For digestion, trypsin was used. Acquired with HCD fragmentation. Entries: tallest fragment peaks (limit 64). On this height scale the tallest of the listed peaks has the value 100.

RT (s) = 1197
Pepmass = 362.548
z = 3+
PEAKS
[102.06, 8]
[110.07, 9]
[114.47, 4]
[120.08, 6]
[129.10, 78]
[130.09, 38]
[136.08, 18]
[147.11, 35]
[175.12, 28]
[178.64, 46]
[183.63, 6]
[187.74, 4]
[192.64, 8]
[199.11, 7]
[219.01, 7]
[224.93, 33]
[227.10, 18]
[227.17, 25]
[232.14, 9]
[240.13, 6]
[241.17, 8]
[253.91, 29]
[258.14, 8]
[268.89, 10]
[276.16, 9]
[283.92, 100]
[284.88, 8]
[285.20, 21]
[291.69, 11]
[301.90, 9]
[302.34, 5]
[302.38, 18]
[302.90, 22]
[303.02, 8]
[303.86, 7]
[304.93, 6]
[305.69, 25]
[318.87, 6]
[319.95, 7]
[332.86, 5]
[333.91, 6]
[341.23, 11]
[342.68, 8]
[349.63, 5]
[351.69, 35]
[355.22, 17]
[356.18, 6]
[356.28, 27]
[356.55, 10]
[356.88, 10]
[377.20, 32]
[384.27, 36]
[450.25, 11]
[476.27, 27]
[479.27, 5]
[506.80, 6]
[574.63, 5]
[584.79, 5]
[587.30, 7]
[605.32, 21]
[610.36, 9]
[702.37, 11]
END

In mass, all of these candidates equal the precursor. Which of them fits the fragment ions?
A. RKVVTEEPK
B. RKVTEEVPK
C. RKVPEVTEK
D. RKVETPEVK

C.

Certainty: confident
Assigned peaks: 102.06 [Imm-E]; 129.10 [y1-H2O]; 130.09 [y1-NH3]; 147.11 [y1]; 183.63 [b3-H2O 2+]; 192.64 [b3 2+]; 241.17 [b4 2+]; 258.14 [y2-H2O]; 276.16 [y2]; 285.20 [b2]; 305.69 [b5 2+]; 342.68 [y6-H2O 2+]; 351.69 [y6 2+]; 355.22 [b6 2+]; 356.28 [a3]; 356.55 [p-H2O 3+]; 356.88 [p-NH3 3+]; 377.20 [y3]; 384.27 [b3]; 476.27 [y4]; 587.30 [y5-H2O]; 605.32 [y5]; 610.36 [b5]; 702.37 [y6]